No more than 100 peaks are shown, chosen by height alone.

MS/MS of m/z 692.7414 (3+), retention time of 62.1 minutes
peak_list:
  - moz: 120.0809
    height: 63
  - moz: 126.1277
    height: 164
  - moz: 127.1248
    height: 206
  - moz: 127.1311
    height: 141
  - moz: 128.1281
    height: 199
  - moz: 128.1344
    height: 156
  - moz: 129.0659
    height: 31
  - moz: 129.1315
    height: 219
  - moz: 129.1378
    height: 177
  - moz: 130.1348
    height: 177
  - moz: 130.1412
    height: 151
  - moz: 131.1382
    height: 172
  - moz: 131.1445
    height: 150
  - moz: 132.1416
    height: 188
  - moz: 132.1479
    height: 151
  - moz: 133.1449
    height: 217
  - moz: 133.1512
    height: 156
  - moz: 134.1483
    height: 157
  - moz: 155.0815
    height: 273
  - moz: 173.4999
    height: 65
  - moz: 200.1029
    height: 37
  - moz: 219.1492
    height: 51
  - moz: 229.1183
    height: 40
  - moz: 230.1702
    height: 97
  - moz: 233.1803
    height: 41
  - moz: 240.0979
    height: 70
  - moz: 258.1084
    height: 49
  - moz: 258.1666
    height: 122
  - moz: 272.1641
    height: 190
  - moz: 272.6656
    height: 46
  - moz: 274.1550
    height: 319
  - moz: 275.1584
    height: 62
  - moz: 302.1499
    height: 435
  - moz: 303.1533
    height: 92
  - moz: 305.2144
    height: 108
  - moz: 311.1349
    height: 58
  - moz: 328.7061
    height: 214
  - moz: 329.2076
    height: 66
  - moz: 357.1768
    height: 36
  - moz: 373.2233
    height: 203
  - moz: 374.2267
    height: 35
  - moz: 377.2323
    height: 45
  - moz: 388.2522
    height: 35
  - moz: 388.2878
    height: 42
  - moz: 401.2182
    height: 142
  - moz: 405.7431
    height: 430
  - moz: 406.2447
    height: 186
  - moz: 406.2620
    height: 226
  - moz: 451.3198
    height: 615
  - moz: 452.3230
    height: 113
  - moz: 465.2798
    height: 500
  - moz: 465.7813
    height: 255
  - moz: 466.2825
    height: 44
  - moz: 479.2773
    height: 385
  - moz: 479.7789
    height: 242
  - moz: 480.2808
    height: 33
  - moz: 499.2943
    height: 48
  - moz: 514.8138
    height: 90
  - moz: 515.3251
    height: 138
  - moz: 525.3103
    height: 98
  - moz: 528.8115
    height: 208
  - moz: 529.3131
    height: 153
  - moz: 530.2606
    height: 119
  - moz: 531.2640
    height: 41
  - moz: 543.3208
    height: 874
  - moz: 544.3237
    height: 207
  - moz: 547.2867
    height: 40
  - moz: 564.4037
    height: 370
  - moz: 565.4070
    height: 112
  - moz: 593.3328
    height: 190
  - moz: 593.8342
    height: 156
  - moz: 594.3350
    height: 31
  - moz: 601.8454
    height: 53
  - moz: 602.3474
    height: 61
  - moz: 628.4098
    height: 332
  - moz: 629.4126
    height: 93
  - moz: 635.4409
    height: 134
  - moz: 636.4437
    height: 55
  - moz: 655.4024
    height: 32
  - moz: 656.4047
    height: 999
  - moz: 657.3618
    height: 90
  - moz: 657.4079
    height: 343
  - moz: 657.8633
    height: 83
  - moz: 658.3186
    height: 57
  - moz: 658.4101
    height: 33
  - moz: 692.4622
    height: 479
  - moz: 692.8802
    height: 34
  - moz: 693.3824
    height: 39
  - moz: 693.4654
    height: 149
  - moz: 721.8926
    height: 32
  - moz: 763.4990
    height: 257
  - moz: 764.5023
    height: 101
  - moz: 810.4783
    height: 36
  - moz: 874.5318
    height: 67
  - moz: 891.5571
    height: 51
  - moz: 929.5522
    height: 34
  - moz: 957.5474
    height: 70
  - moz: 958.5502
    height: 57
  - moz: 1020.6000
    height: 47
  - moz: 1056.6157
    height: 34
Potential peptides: {"[+304.2071]-THLPGFVEQAGALK[+304.2071]": "confident, 99%"}
Mods: a TMTpro tag on the N-terminus and a TMTpro tag on K14 | Error: -0.0 ppm | Share of listed intensity explained: 81% | From protein: Peroxiredoxin-5, mitochondrial (Prdx5, Q9R063) | Position in protein: 102-115 | Protein's organism: Rattus norvegicus | Stretches of unproven order: A10-G11
Peak assignments:
451.3198 → y1
564.4037 → y2
635.4409 → y3
763.4990 → y5
891.5571 → y6
1020.6000 → y7
406.2620 → b1
543.3208 → b2
272.1641 → b2 2+
656.4047 → b3
328.7061 → b3 2+
377.2323 → b4 2+
810.4783 → b5
405.7431 → b5 2+
957.5474 → b6
479.2773 → b6 2+
1056.6157 → b7
528.8115 → b7 2+
593.3328 → b8 2+
657.3618 → b9 2+
874.5318 → y6-NH3
525.3103 → b2-H2O
515.3251 → a2
628.4098 → a3
929.5522 → a6
129.0659 → int(AG)
155.0815 → int(PG)
200.1029 → int(QA)
229.1183 → int(VE)
240.0979 → int(EQ-H2O)
258.1084 → int(EQ)
302.1499 → int(PGF)
357.1768 → int(VEQ)
401.2182 → int(PGFV)
530.2606 → int(PGFVE)
658.3186 → int(PGFVEQ)
120.0809 → F immonium
305.2144 → tag ion
126.1277 → reporter
127.1248 → reporter
127.1311 → reporter
128.1281 → reporter
128.1344 → reporter
129.1315 → reporter
129.1378 → reporter
130.1348 → reporter
130.1412 → reporter
131.1382 → reporter
131.1445 → reporter
132.1416 → reporter
132.1479 → reporter
133.1449 → reporter
133.1512 → reporter
134.1483 → reporter
272.6656 → b2 2+ 13C
303.1533 → int(PGF) 13C
329.2076 → b3 2+ 13C
406.2447 → b5 2+ 13C
452.3230 → y1 13C
479.7789 → b6 2+ 13C
480.2808 → b6 2+ 13C2
529.3131 → b7 2+ 13C
531.2640 → int(PGFVE) 13C
544.3237 → b2 13C
565.4070 → y2 13C
593.8342 → b8 2+ 13C
594.3350 → b8 2+ 13C2
629.4126 → a3 13C
636.4437 → y3 13C
657.4079 → b3 13C
657.8633 → b9 2+ 13C
658.4101 → b3 13C2
764.5023 → y5 13C
958.5502 → b6 13C

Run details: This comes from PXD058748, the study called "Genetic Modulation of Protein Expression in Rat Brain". This sample is of Rattus norvegicus origin. Sample details: material: whole brain. The peptides result from digestion with trypsin. Instrument and fragmentation method: Orbitrap Fusion, HCD.